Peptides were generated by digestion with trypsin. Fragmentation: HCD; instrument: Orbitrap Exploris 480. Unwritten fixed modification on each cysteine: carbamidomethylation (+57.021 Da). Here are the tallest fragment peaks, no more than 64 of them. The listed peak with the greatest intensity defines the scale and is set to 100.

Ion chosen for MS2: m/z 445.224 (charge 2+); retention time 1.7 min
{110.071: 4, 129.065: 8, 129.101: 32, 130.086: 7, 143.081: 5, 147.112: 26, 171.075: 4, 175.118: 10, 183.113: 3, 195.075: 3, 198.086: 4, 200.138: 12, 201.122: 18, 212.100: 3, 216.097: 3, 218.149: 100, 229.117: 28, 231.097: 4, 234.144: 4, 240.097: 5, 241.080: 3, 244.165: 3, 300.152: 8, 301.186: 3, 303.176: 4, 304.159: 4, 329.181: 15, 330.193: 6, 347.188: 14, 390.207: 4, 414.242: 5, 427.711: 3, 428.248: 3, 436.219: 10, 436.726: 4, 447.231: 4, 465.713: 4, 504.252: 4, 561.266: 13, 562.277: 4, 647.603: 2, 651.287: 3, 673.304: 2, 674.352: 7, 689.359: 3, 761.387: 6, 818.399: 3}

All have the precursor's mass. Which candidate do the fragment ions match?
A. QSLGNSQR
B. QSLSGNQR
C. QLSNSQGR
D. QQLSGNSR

A, which is QSLGNSQR. b and y ions matched to peaks: 9 for A, 7 for B, 5 for C and 2 for D.

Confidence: confident, 99%
Marked peaks: 175.12 = y1, 198.09 = b2-18, 216.10 = b2, 301.19 = a3, 303.18 = y2, 329.18 = b3, 390.21 = y3, 436.22 = p-18^2, 504.25 = y4, 561.27 = y5, 674.35 = y6, 761.39 = y7